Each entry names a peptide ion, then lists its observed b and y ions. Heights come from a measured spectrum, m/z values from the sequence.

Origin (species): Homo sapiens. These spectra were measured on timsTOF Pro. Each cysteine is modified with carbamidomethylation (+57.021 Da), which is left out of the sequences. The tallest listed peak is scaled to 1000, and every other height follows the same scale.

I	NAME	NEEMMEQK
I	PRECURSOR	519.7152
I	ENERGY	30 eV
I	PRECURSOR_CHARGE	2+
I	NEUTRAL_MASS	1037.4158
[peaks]
373.135   730 (b3);
404.214   1000 (y3);
535.254   843 (y4);
666.295   787 (y5);
795.338   427 (y6);
924.380   596 (y7)

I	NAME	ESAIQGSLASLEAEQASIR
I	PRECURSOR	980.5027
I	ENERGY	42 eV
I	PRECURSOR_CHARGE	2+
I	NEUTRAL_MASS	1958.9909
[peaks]
288.203   608 (y2);
446.272   1000 (y4);
529.262   784 (b5);
574.331   118 (y5);
673.315   608 (b7);
703.373   579 (y6);
774.410   647 (y7);
786.399   941 (b8);
857.436   598 (b9);
903.453   627 (y8);
944.468   500 (b10);
1016.537   598 (y9);
1057.552   471 (b11);
1103.569   627 (y10);
1174.606   921 (y11);
1287.690   549 (y12);
1559.802   902 (y15)

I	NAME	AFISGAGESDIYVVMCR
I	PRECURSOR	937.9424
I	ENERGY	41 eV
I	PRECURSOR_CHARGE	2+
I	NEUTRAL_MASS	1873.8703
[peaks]
466.190   84 (y3);
547.287   561 (b6);
565.258   785 (y4);
664.327   701 (y5);
820.384   495 (b9);
827.390   514 (y6);
935.411   308 (b10);
940.474   187 (y7);
1048.495   617 (b11);
1055.501   1000 (y8);
1142.533   421 (y9);
1328.597   477 (y11)

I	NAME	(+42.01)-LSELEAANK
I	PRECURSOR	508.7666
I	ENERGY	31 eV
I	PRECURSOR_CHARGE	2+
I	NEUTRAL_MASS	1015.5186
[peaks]
243.134   1000 (b2);
403.230   493 (y4);
532.273   545 (y5);
645.357   305 (y6);
756.377   565 (b7);
774.399   747 (y7)

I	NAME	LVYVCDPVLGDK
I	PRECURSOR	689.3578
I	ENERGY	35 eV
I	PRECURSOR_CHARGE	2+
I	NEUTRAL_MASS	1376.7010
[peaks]
213.160   506 (b2);
376.223   1000 (b3);
432.245   911 (y4);
531.314   411 (y5);
628.366   667 (y6);
743.393   524 (y7);
847.402   423 (b7);
903.424   631 (y8);
1002.492   214 (y9);
1165.556   518 (y10)

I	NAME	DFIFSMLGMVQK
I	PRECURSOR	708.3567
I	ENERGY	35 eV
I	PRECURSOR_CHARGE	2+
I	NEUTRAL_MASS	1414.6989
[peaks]
275.171   1000 (y2);
374.240   687 (y3);
376.187   497 (b3);
523.255   469 (b4);
562.302   660 (y5);
610.287   742 (b5);
675.386   708 (y6);
741.328   150 (b6);
806.426   490 (y7);
854.412   279 (b7);
893.458   163 (y8);
1040.527   286 (y9)

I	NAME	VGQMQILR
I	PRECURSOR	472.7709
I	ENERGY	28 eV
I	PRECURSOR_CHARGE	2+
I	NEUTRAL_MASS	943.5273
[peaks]
285.156   274 (b3);
288.203   534 (y2);
401.287   348 (y3);
416.196   304 (b4);
529.346   323 (y4);
660.386   485 (y5);
788.445   1000 (y6);
845.466   446 (y7)

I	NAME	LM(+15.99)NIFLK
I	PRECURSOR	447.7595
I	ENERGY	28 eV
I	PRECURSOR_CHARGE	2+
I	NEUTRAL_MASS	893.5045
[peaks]
260.197   1000 (y2);
261.127   202 (b2);
375.170   769 (b3);
407.265   769 (y3);
634.392   596 (y5);
635.322   817 (b5);
781.428   586 (y6)